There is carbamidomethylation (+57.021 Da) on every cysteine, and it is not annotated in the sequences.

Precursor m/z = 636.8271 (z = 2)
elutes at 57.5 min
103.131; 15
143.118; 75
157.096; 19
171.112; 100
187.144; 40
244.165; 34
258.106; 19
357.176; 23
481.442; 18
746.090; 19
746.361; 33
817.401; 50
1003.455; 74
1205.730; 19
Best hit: VAVGEAGATSDAPK
How sure: strong, 90%
Mods: none; Monoisotopic mass: 1271.6357 Da; Backbone bonds with an ion: 5 of 13; Protein match: dihydrolipoyllysine-residue succinyltransferase (LOC112282336, A9T2C3); Position in protein: 157-170; Measured neutral mass: 1271.640 Da
Peak annotations:
143.12	a2
157.10	internal VG
171.11	b2
244.17	y2
258.11	internal GEA
357.18	internal AVGE
746.36	y8
817.40	y9
1003.46	y11

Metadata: The sample originates from Physcomitrium patens. 15N metabolic labelling of protonema, mill homogenisation, SDS extraction, FASP tryptic digestion; nanoLC C18 50 cm gradient on Q Exactive Plus, positive mode, top-12 HCD data-dependent acquisition. Experimental condition: material: protonema; treatment: low light; mixed genotypes: wild type background (plastid roGFP2 sensor line) and gr1 knockout. The protein sample was treated with trypsin for digestion. Fragmentation | HCD.